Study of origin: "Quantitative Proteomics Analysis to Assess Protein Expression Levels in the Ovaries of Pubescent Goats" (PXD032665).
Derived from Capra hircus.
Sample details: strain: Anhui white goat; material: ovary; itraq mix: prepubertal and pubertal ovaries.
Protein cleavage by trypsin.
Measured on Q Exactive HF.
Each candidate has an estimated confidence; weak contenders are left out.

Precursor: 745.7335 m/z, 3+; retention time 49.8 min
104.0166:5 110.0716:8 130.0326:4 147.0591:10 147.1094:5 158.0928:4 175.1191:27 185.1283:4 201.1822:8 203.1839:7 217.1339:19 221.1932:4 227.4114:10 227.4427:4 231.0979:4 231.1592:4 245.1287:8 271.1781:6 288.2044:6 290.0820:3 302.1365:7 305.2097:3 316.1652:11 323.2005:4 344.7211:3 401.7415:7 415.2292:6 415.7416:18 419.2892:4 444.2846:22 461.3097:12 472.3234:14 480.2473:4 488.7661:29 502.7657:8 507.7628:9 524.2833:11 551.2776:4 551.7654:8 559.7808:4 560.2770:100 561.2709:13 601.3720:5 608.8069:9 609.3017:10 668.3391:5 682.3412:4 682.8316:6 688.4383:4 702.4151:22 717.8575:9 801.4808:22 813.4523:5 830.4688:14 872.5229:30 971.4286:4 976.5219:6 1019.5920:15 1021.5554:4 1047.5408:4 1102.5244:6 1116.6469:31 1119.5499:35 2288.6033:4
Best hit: (+304.21)-RPSANC(+71.04)DPFAVTEALIR [fairly high]
Modified residues: an iTRAQ 8-plex tag on the N-terminus and propionamide on C6; Elemental formula: C90[13C]7H159N28[15N]O29S; Monoisotopic mass: 2234.1784 Da; Share of listed intensity explained: 68%; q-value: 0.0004; Source protein: Glutamine synthetase (GLUL, A0A452G2Q3); Measured neutral mass: 2234.179 Da; Order taken from the database: P2-S3, A4-N5, A14-L15
Fragment matches:
175.12 y1 +R
288.20 y2 +I
472.32 y4 +AL
601.37 y5 +E
702.42 y6 +T
801.48 y7 +V
872.52 y8 +A
1019.59 y9 +F
1116.65 y10 +P
461.31 b1 +(+304.21)-R
231.16 b1++
323.20 b3++ +PS
830.47 b5 +AN
415.74 b5++
502.77 b6++ +C(+71.04)
1119.55 b7 +D
560.28 b7++
608.81 b8++ +P
682.34 b9++ +F
717.86 b10++ +A
158.09 y1-NH3
271.18 y2-NH3
813.45 b5-NH3
1102.52 b7-NH3
551.28 b7-H2O++
551.77 b7-NH3++
185.13 internal AL
217.13 internal PF-CO
231.10 internal TE
245.13 internal PF
290.08 internal C(+71.04)D
302.14 internal TEA
316.17 internal PFA
305.21 whole tag